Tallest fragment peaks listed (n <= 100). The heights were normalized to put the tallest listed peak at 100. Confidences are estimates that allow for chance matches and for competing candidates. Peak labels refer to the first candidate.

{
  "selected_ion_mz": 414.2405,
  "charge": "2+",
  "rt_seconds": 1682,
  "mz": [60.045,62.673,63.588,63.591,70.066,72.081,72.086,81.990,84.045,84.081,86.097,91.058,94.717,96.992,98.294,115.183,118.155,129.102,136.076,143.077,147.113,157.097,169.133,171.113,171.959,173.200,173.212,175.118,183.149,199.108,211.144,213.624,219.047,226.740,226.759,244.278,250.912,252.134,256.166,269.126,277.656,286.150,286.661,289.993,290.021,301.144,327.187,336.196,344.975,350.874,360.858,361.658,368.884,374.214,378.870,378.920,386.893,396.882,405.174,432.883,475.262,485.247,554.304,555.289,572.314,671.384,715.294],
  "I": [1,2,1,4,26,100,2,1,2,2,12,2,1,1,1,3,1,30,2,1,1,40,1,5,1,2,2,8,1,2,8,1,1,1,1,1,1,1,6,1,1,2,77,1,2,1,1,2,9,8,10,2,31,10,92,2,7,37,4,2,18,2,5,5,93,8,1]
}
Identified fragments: 70.066 is Imm-P, 72.081 is Imm-V, 84.045 is Imm-Q-NH3, 129.102 is a(2), 157.097 is b(2), 171.113 is int(PT-CO), 175.118 is y(1), 199.108 is int(PT), 256.166 is b(3), 277.656 is y(5)-H2O²⁺, 286.150 is y(2)-NH3, 286.661 is y(5)²⁺, 327.187 is y(6)-H2O²⁺, 336.196 is y(6)²⁺, 374.214 is y(3), 475.262 is y(4), 554.304 is y(5)-H2O, 555.289 is y(5)-NH3, 572.314 is y(5), 671.384 is y(6)
Call: GVVPTAQR 99%
PTMs: none
Elemental formula: C35H62N12O11
Calculated mass: 826.4661 Da
Precursor mass error: +0.4 ppm
Organism: Mus musculus
Neutral mass: 826.466 Da
Order not fixed by the main ion series: G1-V2, A6-Q7

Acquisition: This one is from Mus musculus. Experimental condition: medium: heavy lysine (13C6-lysine) diet. Digestion protease: trypsin. Acquisition details: instrument Q Exactive, fragmentation HCD.